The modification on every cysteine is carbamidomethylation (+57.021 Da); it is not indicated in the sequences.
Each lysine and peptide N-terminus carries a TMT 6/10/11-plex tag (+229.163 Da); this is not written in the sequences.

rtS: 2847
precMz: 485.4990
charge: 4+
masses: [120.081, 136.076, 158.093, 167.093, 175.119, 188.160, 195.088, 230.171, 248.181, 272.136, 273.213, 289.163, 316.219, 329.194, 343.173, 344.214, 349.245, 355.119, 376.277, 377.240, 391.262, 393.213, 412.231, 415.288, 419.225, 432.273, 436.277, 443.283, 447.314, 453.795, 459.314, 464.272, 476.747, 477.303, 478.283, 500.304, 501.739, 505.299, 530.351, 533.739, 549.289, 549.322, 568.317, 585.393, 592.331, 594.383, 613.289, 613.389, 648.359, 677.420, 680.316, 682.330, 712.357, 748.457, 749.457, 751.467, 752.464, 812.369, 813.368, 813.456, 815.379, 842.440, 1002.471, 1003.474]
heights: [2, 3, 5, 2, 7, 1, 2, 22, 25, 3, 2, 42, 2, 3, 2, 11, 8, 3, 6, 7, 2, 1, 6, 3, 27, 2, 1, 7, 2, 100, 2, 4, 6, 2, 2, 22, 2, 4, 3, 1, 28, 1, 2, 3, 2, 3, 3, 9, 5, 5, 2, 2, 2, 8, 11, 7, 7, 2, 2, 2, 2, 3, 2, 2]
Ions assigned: 175.119 y1 +R, 329.194 y3 +GP, 613.289 y5 +HM[+15.9949], 712.357 y6 +V, 533.739 y9++ +CGH, 344.214 b1 +N, 443.283 b2 +V, 500.304 b3 +G, 613.389 b4 +L, 158.093 y1-NH3, 412.231 y4-CH4SO, 549.289 y5-CH4SO, 648.359 y6-CH4SO, 842.440 y8-CH4SO, 1002.471 y9-CH4SO, 501.739 y9-CH4SO++, 316.219 a1, 415.288 a2, 585.393 a4, 230.171 intact tag, 1003.474 y9-CH4SO isotope
Suggested sequence: NVGLM[+15.9949]ICGHVHM[+15.9949]GPR
Reliability: 0.99
Could also be: none in contention
Chemical formula: C78[13C]4H136N25[15N]O22S3; Monoisotopic mass: 1937.9589 Da; Intensity explained: 31%; Cleavages seen: 9 of 14; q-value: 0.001; Neutral mass: 1937.967 Da; Residues whose order the peaks leave open: M5-I6, C7-H9, H11-M12, G13-P14

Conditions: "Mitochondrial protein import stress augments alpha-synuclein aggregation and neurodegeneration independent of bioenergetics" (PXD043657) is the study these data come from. Sample from Mus musculus. Conditions of this sample: material: spinal cord, Triton X-100 insoluble fraction; extract: 0.5% Triton X-100 insoluble fraction. The peptides result from digestion with trypsin. Mass spectrometer used: Orbitrap Fusion Lumos.